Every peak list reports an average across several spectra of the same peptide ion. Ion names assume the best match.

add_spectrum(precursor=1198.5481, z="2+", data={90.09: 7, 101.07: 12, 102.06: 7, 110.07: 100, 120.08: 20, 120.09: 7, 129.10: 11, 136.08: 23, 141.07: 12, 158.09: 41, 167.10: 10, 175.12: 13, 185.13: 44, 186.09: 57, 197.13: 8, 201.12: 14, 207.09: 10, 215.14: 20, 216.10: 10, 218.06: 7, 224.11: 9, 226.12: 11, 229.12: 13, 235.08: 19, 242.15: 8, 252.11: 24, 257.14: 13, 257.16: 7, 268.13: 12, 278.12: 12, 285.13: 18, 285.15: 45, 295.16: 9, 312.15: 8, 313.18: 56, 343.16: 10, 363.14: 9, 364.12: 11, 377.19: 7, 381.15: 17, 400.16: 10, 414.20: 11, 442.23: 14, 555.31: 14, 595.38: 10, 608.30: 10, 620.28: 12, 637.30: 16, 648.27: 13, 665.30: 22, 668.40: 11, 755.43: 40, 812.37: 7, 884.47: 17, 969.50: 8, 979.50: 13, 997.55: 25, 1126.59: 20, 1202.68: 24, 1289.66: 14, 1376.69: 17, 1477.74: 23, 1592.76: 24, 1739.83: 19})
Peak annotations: y1 175.12, b2 186.09, b3 285.15, b4 414.20, b6 665.30, b3-NH3 268.13, b6-NH3 648.27, a2 158.09, a3 257.16, a6 637.30, internal VEN 343.16, internal ENH-H2O 363.14, internal ENH 381.15, internal NHF[+0.9840] 400.16, immonium E 102.06, immonium H 110.07, immonium F 120.08, immonium Y 136.08
Assignment: NAVENHF[+0.9840]DTSYELESLLEQ[+0.9840]R
Certainty: medium, 80%
Runners-up: NAVENHF[+0.9840]DTSYELESLLEQR[+0.9840] [very low, 10%]
Protein match: UTP--glucose-1-phosphate uridylyltransferase (galF, P0AAB6)

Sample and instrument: This sample is of Escherichia coli origin. How were the ions fragmented? By HCD.